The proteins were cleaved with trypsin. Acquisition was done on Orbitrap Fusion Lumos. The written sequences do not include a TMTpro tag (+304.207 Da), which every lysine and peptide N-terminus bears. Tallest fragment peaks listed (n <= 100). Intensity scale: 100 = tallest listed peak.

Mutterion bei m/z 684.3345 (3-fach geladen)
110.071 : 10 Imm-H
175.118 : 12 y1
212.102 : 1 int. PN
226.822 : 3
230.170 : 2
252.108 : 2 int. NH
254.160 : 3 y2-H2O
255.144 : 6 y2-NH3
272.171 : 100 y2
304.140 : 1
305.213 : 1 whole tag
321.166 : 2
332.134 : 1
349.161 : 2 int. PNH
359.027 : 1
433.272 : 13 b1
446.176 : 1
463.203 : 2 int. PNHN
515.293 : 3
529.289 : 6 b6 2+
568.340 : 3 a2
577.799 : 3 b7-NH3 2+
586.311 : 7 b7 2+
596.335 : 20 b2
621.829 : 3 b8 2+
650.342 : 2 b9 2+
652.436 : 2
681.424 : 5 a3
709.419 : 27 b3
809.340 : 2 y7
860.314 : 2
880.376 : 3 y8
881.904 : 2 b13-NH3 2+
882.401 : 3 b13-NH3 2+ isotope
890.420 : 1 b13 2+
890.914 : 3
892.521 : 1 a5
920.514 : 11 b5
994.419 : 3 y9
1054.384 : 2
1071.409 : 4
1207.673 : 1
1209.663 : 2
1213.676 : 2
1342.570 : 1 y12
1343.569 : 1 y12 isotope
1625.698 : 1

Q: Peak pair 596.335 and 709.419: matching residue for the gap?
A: It works out to 113.084, which fits leucine or isoleucine (L/I) (residue mass 113.084).

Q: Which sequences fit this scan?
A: QYLPNHNAGSYDDPR
Probability: 0.99
Could also be: none found

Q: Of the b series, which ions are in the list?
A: b1, b2, b3, b5, b6, b7, b8, b9 and b13.

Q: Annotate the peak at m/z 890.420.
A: At m/z 890.420 the ion is b13 2+, which denotes the first 13 residues (QYLPNHNAGSYDD), charge 2+.